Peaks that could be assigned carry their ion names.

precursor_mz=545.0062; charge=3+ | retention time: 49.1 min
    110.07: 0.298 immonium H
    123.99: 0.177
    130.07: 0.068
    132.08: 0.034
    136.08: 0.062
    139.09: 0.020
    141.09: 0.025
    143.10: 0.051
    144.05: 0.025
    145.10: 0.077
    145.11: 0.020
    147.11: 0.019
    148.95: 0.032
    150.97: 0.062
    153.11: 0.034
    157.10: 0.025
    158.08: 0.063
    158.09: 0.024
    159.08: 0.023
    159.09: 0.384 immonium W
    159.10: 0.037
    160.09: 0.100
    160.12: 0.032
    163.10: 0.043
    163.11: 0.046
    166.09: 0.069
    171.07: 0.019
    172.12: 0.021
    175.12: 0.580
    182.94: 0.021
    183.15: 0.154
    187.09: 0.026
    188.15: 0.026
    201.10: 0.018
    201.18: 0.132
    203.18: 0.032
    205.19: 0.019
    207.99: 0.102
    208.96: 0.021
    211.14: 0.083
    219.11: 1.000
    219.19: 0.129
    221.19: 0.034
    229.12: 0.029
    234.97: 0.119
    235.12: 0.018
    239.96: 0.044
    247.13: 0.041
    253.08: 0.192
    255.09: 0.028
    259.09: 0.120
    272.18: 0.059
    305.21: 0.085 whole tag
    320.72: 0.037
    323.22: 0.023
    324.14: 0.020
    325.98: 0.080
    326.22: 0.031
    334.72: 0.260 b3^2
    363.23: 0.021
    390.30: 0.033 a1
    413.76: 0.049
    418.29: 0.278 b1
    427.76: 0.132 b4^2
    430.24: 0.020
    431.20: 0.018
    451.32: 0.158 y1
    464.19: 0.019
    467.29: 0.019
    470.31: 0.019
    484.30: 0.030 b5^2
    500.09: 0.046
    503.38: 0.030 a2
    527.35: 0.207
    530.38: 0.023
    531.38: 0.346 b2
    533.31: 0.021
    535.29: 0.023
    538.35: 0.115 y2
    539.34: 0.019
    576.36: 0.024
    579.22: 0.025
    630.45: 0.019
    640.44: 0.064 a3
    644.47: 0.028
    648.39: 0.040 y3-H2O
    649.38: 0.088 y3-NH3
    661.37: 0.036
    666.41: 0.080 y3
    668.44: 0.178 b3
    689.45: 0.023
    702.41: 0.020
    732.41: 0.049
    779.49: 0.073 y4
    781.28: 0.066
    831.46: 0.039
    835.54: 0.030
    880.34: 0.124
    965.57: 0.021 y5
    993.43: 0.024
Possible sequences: {"[iTRAQ8plex]-LLHWIQSK[iTRAQ8plex]": "very high, 99%"}
Formula: C63[13C]14H125N19[15N]2O17
Calculated mass: 1631.9973 Da
Mass error: -0.3 ppm
Explained intensity: 33%
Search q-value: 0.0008
Protein's organism: Penaeus vannamei
Order not shown by the fragments: none

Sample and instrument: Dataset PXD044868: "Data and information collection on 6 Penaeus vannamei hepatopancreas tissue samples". Sample organism: Penaeus vannamei. Sample conditions: material: hepatopancreas; treatment: white spot syndrome virus infection; time: 12 h post infection. Proteins were proteolysed with trypsin. Analysis was carried out on Q Exactive HF.